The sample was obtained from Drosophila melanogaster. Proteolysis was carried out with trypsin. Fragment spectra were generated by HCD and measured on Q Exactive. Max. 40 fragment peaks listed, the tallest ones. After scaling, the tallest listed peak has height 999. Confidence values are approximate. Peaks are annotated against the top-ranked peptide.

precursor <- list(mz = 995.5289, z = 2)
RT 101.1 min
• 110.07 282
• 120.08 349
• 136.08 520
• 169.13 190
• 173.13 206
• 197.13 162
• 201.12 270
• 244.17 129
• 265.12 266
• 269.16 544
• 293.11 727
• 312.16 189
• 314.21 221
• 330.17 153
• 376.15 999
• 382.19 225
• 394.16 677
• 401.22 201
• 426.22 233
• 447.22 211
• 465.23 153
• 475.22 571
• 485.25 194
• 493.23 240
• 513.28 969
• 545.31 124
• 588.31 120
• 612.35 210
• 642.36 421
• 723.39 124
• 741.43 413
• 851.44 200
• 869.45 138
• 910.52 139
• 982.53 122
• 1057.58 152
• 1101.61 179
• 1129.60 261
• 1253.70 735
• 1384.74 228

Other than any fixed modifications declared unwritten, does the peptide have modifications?
Negative.

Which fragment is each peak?
269.16	y_2 +HI
513.28	y_4 +PF
612.35	y_5 +V
910.52	y_8 +GIQ
1057.58	y_9 +F
1253.70	y_11 +PV
1384.74	y_12 +M
293.11	b_2 +YE
394.16	b_3 +T
493.23	b_4 +V
723.39	y_6-NH3
376.15	b_3-H2O
475.22	b_4-H2O
588.31	b_5-H2O
265.12	a_2
465.23	a_4
169.13	int PV-CO
173.13	int TV-CO
197.13	int PV
201.12	int TV
312.16	int ETV-H2O
314.21	int TVI
330.17	int ETV
382.19	int PFH
401.22	int PVFG
642.36	int PVFGIQ
110.07	imm H
120.08	imm F
136.08	imm Y

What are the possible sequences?
YETVIMPVFGIQVPFHI (confidence 0.99)

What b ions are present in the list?
b2, b3 and b4.

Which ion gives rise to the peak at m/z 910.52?
The peak at m/z 910.52 is y_8: the last 8 residues (GIQVPFHI), charge 1+.